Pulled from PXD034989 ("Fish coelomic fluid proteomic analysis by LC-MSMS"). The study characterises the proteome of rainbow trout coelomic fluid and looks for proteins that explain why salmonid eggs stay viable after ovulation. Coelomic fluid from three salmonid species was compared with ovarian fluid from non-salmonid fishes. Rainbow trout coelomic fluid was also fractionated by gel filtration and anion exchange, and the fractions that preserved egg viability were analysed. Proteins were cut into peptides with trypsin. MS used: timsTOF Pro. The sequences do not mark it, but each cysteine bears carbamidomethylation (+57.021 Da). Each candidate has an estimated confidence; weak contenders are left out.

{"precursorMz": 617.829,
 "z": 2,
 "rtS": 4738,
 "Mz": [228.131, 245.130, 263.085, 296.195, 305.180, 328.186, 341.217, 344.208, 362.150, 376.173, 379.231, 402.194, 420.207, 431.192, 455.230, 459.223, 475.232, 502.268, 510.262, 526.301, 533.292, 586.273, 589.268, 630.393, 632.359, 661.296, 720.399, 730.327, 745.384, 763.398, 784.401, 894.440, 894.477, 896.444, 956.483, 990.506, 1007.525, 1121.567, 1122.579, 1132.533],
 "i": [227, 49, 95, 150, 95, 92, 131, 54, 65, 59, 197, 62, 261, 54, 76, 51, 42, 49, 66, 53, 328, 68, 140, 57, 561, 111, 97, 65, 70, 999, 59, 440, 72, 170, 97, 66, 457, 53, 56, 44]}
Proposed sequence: LNLMMVLDASK (99%)
Modifications: none
Molecular formula: C53H95N13O16S2
Theoretical neutral mass: 1233.6461 Da
Measured neutral mass: 1233.643 Da
Residues the ladder does not order: A9-K11
Annotation:
y3: 305.180
y4: 420.207
y5: 533.292
y6: 632.359
y7: 763.398
y8: 894.440
y9: 1007.525
y10: 1121.567
b2: 228.131
b3: 341.217
y4-H2O: 402.194
y7-H2O: 745.384
b4-NH3: 455.230
b5-NH3: 586.273
LM internal: 245.130
MM internal: 263.085
VLD internal: 328.186
LMM internal: 376.173
MVLD internal: 459.223
y10 isotope: 1122.579